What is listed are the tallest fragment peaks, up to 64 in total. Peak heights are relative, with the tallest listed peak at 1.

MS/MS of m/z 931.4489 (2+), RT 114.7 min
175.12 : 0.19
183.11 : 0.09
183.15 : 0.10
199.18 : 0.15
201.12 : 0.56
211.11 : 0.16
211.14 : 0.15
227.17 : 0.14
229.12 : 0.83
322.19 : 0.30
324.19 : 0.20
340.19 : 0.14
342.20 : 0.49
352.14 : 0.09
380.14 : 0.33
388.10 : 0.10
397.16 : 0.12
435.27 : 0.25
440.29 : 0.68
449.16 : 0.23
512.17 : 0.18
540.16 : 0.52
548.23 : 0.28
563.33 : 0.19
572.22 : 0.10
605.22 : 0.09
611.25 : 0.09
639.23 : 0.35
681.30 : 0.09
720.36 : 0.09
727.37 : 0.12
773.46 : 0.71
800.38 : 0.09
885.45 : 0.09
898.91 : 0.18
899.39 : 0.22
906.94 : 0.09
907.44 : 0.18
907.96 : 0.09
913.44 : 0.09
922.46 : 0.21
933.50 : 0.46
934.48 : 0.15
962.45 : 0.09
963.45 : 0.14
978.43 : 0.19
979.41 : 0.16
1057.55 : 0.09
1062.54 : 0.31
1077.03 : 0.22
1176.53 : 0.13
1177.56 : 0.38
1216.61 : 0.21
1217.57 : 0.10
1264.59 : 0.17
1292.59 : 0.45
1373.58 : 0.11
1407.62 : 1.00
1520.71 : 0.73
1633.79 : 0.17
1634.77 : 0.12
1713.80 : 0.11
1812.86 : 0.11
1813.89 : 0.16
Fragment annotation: 175.12: y1, 183.15: internal PL-CO, 199.18: internal IL-CO, 201.12: a2, 211.11: b2-H2O, 211.14: internal PL, 227.17: internal IL, 229.12: b2, 322.19: y2, 324.19: b3-H2O, 342.20: b3, 435.27: y3, 563.33: y4, 773.46: y6, 800.38: b7, 922.46: precursor-H2O++, 933.50: y7, 1062.54: y8, 1177.56: y9, 1292.59: y10, 1407.62: y11, 1520.71: y12, 1633.79: y13
Ranking: {"EVILDDDEC(cam)PLQIFR": "99%"}
Molecular formula: C81H128N20O28S | Precursor error: -5.1 ppm | Backbone bonds with an ion: 12 of 14 | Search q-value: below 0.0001 | Order not shown by the fragments: E1-V2, P10-L11

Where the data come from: Taxon: Cricetulus griseus. Conditions of this sample: strain: CHO-K1 (monoclonal antibody producing); material: cells; medium: SFM-II; treatment: temperature shift to 31 °C. Proteolysis was carried out with trypsin. For these measurements the instrument was Orbitrap Eclipse and fragmentation was done by HCD.